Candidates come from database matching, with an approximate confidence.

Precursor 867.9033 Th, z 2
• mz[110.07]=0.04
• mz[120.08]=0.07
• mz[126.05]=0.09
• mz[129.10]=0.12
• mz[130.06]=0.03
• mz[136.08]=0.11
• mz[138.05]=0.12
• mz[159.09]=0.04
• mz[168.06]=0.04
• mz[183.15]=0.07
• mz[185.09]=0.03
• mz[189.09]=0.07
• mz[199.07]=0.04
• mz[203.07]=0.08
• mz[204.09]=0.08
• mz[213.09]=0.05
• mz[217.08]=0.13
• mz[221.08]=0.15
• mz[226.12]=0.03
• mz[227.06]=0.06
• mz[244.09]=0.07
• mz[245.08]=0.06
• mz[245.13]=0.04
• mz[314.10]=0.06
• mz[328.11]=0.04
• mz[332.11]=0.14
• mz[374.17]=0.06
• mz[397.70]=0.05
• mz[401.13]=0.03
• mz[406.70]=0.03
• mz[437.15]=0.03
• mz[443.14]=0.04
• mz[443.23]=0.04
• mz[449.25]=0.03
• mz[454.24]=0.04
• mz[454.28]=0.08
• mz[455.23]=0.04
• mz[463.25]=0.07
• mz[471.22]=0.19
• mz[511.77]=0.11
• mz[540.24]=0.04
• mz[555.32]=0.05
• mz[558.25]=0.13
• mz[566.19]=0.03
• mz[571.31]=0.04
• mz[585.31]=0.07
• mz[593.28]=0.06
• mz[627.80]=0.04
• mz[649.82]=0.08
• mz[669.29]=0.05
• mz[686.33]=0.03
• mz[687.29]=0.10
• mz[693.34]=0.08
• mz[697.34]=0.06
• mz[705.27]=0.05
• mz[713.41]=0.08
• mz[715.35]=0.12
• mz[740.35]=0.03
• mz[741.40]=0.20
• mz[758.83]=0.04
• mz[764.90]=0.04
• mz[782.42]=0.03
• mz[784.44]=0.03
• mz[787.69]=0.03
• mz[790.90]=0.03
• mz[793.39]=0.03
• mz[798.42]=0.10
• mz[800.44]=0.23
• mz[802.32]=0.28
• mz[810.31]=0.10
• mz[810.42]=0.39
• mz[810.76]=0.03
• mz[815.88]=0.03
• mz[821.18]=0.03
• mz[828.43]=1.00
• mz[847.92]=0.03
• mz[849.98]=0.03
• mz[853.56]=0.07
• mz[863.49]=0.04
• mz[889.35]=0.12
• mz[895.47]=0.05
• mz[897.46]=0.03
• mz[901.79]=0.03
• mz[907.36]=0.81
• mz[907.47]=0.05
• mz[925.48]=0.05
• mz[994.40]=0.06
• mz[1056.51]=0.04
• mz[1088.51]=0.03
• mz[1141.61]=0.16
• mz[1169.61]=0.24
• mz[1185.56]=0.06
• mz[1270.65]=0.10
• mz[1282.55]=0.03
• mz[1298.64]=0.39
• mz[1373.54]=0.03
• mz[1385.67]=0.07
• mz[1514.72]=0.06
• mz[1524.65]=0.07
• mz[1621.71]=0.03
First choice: LPSRTWSPPFESEDS (confidence 0.99)
Mods: none; Precursor error: +1.4 ppm; Backbone bonds with an ion: 12 of 14; From protein: Insulin receptor (INSR, P06213); Observed mass: 1733.792 Da
What each peak is:
mz,ion
120.08,imm F
159.09,imm W
183.15,a2
185.09,PS internal
189.09,ES-CO internal
199.07,ES-H2O internal
203.07,y2-H2O
217.08,ES internal
221.08,y2
227.06,ED-H2O internal
245.08,ED internal
245.13,PF internal
332.11,y3-H2O
374.17,PFE internal
437.15,y4
454.24,b8-H2O^2+
454.28,b4
463.25,b8^2+
471.22,PPFE internal
511.77,b9^2+
555.32,b5
558.25,PPFES internal
566.19,y5
585.31,b10^2+
649.82,b11^2+
687.29,PPFESE internal
693.34,b12^2+
705.27,PFESED internal
713.41,a6
715.35,PSRTWS internal
741.40,b6
800.44,a7
810.31,y7
810.42,b7-H2O
828.43,b7
889.35,y8-H2O
907.36,y8
907.47,b8-H2O
925.48,b8
994.40,y9
1141.61,a10
1169.61,b10
1270.65,a11
1298.64,b11
1385.67,b12
1514.72,b13
1524.65,y13
1621.71,y14

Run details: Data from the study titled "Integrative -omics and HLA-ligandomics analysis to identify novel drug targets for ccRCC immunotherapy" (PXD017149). Species sampled: Homo sapiens. Sample details: material: tumor tissue; clinical group: clear cell renal cell carcinoma; extract: HLA class II peptides (Tü39 and L243 immunoprecipitation). Sample preparation did not include digestion with a protease. Fragmentation by HCD; spectra measured on LTQ Orbitrap.